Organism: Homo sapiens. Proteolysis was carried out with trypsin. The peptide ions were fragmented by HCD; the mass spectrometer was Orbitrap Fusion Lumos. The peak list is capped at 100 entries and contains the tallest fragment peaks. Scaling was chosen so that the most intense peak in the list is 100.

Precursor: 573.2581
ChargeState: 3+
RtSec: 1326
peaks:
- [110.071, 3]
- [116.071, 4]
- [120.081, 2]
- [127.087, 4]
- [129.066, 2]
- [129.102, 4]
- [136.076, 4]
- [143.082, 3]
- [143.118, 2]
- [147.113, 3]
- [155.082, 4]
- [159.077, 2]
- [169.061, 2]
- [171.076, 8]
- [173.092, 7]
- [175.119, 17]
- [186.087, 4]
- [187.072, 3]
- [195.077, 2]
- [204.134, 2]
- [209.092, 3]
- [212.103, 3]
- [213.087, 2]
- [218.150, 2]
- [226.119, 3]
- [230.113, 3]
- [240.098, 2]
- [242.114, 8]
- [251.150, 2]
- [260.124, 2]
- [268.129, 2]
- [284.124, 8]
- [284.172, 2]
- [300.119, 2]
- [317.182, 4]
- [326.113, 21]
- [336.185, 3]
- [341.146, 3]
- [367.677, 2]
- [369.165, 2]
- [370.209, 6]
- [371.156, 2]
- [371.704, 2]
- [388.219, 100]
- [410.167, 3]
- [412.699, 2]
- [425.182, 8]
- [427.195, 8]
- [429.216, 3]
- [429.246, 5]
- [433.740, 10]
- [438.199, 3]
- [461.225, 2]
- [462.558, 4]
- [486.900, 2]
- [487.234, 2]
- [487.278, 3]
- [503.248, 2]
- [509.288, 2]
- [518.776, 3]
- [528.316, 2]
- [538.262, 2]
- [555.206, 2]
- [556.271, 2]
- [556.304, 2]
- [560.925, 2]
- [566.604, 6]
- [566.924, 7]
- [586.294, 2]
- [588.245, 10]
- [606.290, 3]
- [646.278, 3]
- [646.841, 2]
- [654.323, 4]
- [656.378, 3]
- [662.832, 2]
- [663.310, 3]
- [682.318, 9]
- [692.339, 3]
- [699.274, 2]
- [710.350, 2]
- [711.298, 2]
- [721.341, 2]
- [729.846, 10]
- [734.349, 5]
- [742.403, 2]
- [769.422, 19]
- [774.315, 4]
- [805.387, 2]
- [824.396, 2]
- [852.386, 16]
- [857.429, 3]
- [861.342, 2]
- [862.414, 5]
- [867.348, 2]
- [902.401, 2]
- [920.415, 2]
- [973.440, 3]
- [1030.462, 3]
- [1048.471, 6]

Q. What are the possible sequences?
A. LHHVSPADSGEYVC[Trioxidation]R, probability 90%

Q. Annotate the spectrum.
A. 110.071 (immonium H); 136.076 (immonium Y); 175.119 (y1+); 251.150 (b2+); 326.113 (y2+); 336.185 (b6++); 371.704 (b7++); 425.182 (y3+); 429.216 (b8++); 487.278 (b4+); 556.304 (b5-H2O+); 588.245 (y4+); 699.274 (y5-H2O+); 742.403 (b7+); 774.315 (y6+); 857.429 (b8+); 861.342 (y7+)

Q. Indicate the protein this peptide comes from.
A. Basement membrane-specific heparan sulfate proteoglycan core protein (HSPG2, P98160), residues 2780 to 2794.